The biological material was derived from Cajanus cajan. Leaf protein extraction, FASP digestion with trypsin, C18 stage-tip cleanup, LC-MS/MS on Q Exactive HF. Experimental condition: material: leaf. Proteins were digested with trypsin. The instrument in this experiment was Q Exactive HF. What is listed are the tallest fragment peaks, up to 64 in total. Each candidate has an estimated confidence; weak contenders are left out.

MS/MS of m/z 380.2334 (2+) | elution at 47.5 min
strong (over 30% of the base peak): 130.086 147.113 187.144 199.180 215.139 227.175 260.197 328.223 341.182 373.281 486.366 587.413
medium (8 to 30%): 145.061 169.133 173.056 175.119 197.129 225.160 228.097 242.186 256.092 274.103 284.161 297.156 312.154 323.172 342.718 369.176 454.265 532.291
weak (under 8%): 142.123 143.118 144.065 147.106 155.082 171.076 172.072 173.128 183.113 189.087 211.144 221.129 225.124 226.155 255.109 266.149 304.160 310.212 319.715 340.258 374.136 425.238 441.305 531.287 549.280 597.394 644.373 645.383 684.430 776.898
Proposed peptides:
1. GDTILLK (possible)
2. GDTILIK (possible)
Observed mass: 758.452 Da
Fragment ions, taking the likeliest candidate:
147.113 y1+
260.197 y2+
373.281 y3+
486.366 y4+
587.413 y5+
173.056 b2+
274.103 b3+
130.086 y1-NH3+
242.186 y2-H2O+
684.430 y6-H2O+
342.718 y6-H2O++
256.092 b3-H2O+
369.176 b4-H2O+
145.061 a2+
187.144 internal TI-CO
197.129 internal TI-H2O
199.180 internal IL-CO
215.139 internal TI
227.175 internal IL
310.212 internal TIL-H2O
328.223 internal TIL
340.258 internal ILL
441.305 internal TILL